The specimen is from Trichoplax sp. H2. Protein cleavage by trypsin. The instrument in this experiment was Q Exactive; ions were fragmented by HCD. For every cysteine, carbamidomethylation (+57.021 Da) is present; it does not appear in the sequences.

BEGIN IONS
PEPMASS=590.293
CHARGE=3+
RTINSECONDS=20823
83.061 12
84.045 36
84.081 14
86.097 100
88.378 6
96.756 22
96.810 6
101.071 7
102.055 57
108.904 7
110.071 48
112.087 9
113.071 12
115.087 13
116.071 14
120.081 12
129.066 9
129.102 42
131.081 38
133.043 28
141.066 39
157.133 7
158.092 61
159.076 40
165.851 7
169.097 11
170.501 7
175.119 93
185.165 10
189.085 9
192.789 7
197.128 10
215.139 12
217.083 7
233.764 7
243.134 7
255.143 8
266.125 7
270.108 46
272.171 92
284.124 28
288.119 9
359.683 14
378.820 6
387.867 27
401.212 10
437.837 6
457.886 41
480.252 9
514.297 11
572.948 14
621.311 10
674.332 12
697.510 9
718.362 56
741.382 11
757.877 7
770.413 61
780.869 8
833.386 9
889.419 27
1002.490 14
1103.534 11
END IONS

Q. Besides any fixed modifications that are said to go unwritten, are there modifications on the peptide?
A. No reportable modification.

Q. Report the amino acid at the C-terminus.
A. Arginine [R].

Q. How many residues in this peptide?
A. Length: 17 residues.

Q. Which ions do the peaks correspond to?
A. {"y1 +R": 175.12, "y2 +P": 272.17, "y3 +E": 401.21, "y4 +L": 514.30, "y5 +C": 674.33, "y8 +SGA": 889.42, "y9 +L": 1002.49, "y10 +T": 1103.53, "y14++": 741.38, "b2 +AS": 159.08, "b3 +E": 288.12, "y1-NH3": 158.09, "y2-NH3": 255.14, "b2-H2O": 141.07, "b3-H2O": 270.11, "a2": 131.08, "internal SE-CO": 189.09, "internal TL-H2O": 197.13, "internal TL": 215.14, "internal SE": 217.08, "internal EI": 243.13, "internal GAH": 266.13, "Imm-E-H2O": 84.05, "Imm-L/I": 86.10, "Imm-E": 102.06, "Imm-H": 110.07, "Imm-R-NH3": 112.09, "Imm-C(cam)": 133.04}

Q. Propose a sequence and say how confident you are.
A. {"ASEIGAHTLSGACLEPR": 0.99}
Probably co-isolated: AGRISGLDPADPNFQGR [z=3] - b2 129.07, y5 621.31, y6 718.36, b8 770.41, y7 833.39